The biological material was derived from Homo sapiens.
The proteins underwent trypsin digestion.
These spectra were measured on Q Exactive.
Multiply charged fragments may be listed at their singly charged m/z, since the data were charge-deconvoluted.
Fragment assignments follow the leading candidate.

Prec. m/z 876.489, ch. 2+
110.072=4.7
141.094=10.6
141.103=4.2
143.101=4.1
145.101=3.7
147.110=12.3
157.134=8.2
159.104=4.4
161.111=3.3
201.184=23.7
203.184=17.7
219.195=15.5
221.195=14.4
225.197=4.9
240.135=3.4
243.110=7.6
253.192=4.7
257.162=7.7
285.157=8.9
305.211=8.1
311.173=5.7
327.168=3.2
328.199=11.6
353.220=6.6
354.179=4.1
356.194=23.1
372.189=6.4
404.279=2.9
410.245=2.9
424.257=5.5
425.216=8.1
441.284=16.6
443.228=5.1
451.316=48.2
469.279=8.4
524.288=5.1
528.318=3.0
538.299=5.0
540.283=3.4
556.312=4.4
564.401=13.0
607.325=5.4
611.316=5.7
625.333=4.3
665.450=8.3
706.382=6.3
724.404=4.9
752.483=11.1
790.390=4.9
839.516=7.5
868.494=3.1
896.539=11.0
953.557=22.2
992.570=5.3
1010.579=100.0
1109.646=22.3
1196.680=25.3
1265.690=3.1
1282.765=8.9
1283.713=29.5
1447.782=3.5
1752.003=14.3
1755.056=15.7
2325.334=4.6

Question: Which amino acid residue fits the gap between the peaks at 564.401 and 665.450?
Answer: That is a gap of 101.049, so it matches threonine (T) (residue mass 101.048).

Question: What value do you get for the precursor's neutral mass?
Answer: Subtract 1.00728 from the m/z and multiply the result by 2: 1750.963 Da.

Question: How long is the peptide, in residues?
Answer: Length: 17 residues.

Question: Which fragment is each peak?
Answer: y1 +K(+304.21) = 451.32; y2 +I = 564.40; y3 +T = 665.45; y4 +S = 752.48; y5 +S = 839.52; y6 +G = 896.54; y7 +G = 953.56; y8 +G = 1010.58; y9 +V = 1109.65; y10 +S = 1196.68; y11 +S = 1283.71; b5 = 356.19; b6 +L = 469.28; b7 +S = 556.31; y8-H2O = 992.57; y11-H2O = 1265.69; b7-H2O = 538.30; b8-H2O = 625.33; b9-H2O = 724.40; a2 = 157.13; a5 = 328.20; a6 = 441.28; a7 = 528.32; int IGGG = 285.16; whole tag = 305.21

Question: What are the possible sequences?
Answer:
1) AIGGGLSSVGGGSSTIK(+304.21) | 99%

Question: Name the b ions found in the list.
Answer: b5, b6 and b7.

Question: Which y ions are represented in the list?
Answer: y1, y2, y3, y4, y5, y6, y7, y8, y9, y10 and y11.